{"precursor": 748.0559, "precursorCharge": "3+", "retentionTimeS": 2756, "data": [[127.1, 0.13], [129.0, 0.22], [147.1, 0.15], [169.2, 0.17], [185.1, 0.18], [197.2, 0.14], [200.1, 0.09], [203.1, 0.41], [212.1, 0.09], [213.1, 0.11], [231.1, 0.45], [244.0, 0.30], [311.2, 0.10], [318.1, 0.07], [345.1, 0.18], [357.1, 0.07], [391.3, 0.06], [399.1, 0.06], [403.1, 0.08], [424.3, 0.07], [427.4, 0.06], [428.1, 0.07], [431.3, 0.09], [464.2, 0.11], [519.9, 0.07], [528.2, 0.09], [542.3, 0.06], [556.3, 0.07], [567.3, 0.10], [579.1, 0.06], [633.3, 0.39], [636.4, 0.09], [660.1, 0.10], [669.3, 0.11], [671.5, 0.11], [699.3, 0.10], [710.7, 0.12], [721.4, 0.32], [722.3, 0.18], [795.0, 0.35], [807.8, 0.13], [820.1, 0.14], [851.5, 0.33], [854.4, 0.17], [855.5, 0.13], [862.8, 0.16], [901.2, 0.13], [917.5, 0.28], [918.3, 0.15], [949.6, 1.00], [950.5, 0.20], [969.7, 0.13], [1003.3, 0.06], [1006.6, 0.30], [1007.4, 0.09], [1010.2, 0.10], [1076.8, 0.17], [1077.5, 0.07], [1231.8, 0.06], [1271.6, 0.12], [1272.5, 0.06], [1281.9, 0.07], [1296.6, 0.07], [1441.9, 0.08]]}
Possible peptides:
1. TENPVIM(+15.99)GLSSQN(+0.98)GQLRGPVK [85%]
2. TENPVIM(+15.99)GLSSQNGQ(+0.98)LRGPVK [10%]
The fragments leave the site open.
Calculated mass: 2241.1423 Da
Precursor mass error: +1.6 ppm
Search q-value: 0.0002
Protein: Probable ATP-dependent RNA helicase DDX6 (Ddx6, P54823)
Protein positions: 6-26
Protein's organism: Mus musculus
Precursor neutral mass: 2241.146 Da
Residues whose order the peaks leave open: T1-E2, G8-L9, S10-Q12, G14-Q15, R17-V20
What each peak is, taking the likeliest candidate:
129.0  y1-H2O
147.1  y1
203.1  a2
213.1  b2-H2O
231.1  b2
345.1  b3
556.3  y5
633.3  y18+++
636.4  y12++ or b6-H2O
669.3  y6
671.5  y19+++
721.4  y14++
795.0  y15++
851.5  y16++
854.4  y8
901.2  y17++
949.6  y18++
969.7  y9
1006.6  y19++
1271.6  y12
1272.5  y12 isotope
1441.9  y14

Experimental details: The proteins underwent trypsin digestion. The mass spectrometer used was Orbitrap Fusion, with HCD as the fragmentation method. MS2 resolution: low (0.5 m/z tolerance).